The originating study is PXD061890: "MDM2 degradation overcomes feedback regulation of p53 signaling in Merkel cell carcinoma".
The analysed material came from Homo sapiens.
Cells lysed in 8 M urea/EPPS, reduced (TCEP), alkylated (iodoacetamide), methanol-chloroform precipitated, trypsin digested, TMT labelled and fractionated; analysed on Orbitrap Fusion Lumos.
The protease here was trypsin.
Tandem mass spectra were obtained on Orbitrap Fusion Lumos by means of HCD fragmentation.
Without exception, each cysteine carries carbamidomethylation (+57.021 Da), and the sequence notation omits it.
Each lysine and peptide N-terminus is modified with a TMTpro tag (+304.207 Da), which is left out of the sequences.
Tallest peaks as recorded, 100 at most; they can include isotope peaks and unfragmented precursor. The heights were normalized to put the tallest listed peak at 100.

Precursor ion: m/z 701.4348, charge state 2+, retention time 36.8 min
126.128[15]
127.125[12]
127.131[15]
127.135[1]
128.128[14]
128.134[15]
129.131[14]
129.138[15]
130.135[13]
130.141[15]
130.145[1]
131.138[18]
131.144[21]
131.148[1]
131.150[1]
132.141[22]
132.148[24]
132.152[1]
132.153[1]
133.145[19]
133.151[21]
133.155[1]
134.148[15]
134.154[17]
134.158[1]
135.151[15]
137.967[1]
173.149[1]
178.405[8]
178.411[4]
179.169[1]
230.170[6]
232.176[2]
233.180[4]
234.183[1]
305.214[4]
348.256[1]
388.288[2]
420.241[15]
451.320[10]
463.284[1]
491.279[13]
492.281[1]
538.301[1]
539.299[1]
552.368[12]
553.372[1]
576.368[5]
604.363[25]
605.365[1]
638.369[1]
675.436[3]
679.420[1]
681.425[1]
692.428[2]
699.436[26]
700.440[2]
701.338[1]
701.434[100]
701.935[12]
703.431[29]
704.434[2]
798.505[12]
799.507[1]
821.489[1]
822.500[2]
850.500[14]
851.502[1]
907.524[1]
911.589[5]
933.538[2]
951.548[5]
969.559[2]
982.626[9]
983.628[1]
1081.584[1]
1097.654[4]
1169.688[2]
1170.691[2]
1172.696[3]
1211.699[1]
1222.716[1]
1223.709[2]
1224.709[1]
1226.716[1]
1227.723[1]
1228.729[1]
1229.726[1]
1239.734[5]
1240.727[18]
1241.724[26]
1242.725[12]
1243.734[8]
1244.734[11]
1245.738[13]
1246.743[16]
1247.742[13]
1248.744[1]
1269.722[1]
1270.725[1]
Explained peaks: [(451.320, "y1 +K"), (552.368, "y2 +T"), (699.436, "y3 +F"), (798.505, "y4 +V"), (911.589, "y5 +I"), (982.626, "y6 +A"), (420.241, "b1 +D"), (491.279, "b2 +A"), (604.363, "b3 +I"), (703.431, "b4 +V"), (850.500, "b5 +F"), (951.548, "b6 +T"), (681.425, "y3-H2O"), (933.538, "b6-H2O"), (463.284, "a2"), (576.368, "a3"), (675.436, "a4"), (822.500, "a5"), (692.428, "prec-H2O²⁺"), (701.434, "prec²⁺"), (305.214, "whole tag"), (126.128, "reporter"), (127.125, "reporter"), (127.131, "reporter"), (127.135, "reporter"), (128.128, "reporter"), (128.134, "reporter"), (129.131, "reporter"), (129.138, "reporter"), (130.135, "reporter"), (130.141, "reporter"), (130.145, "reporter"), (131.138, "reporter"), (131.144, "reporter"), (131.148, "reporter"), (131.150, "reporter"), (132.141, "reporter"), (132.148, "reporter"), (132.152, "reporter"), (132.153, "reporter"), (133.145, "reporter"), (133.151, "reporter"), (133.155, "reporter"), (134.148, "reporter"), (134.154, "reporter"), (134.158, "reporter"), (135.151, "reporter"), (492.281, "b2 isotope"), (553.372, "y2 isotope"), (605.365, "b3 isotope"), (700.440, "y3 isotope"), (701.935, "prec²⁺ isotope"), (704.434, "b4 isotope"), (799.507, "y4 isotope"), (851.502, "b5 isotope"), (983.628, "y6 isotope")]
Ranking:
#1 DAIVFTK (0.60)
#2 DALVFTK (0.40)
Mass alone cannot separate the I and L versions.